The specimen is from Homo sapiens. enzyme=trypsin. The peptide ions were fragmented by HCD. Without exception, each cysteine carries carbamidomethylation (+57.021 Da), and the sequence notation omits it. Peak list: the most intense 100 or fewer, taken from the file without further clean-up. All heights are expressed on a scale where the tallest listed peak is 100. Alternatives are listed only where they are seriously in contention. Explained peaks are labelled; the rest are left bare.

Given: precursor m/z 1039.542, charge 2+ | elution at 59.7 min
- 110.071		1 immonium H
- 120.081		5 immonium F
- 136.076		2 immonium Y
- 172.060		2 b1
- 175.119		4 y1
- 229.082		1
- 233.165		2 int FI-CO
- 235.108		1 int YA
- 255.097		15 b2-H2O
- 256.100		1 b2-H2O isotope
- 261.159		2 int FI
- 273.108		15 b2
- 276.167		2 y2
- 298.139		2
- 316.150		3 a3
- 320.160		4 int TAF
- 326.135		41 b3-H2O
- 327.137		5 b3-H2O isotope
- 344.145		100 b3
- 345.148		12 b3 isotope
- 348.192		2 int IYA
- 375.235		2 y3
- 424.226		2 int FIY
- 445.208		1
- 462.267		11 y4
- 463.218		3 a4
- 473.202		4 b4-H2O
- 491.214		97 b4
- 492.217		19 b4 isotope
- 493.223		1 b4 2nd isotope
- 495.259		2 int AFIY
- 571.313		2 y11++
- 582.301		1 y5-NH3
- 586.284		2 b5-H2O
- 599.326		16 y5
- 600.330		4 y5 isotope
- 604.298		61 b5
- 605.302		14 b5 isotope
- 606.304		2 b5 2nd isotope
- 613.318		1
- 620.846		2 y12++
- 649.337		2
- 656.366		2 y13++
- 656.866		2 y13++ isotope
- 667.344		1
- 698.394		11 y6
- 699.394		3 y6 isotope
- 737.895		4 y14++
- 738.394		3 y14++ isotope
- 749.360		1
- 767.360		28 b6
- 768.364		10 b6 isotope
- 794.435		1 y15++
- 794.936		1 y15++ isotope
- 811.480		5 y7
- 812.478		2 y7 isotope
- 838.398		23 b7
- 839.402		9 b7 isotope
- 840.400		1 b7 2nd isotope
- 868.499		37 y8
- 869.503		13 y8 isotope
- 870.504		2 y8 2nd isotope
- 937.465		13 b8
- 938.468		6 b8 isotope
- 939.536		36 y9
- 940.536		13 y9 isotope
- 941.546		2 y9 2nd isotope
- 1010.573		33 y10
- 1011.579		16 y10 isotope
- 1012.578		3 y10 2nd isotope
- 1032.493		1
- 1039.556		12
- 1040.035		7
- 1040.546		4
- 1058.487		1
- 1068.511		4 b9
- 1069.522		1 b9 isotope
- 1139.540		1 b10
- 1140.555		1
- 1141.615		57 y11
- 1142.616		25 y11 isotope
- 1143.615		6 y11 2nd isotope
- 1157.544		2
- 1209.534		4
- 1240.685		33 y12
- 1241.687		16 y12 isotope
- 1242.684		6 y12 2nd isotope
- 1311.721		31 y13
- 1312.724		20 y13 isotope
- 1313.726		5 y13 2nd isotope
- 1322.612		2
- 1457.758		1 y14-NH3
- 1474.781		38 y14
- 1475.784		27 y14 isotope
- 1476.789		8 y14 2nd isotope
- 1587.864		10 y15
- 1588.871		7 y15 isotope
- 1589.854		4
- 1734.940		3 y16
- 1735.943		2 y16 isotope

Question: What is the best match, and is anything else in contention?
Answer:
1. [+42.0106]-ETAFIYAVMAAGLVHSVTR (confidence 99%)

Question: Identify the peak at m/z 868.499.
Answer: The signal at m/z 868.499 corresponds to y8, namely the last 8 residues (GLVHSVTR), charge 1+.

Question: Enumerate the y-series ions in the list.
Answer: y1, y2, y3, y4, y5, y6, y7, y8, y9, y10, y11, y12, y13, y14, y15 and y16.

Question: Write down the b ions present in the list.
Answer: b1, b2, b3, b4, b5, b6, b7, b8, b9 and b10.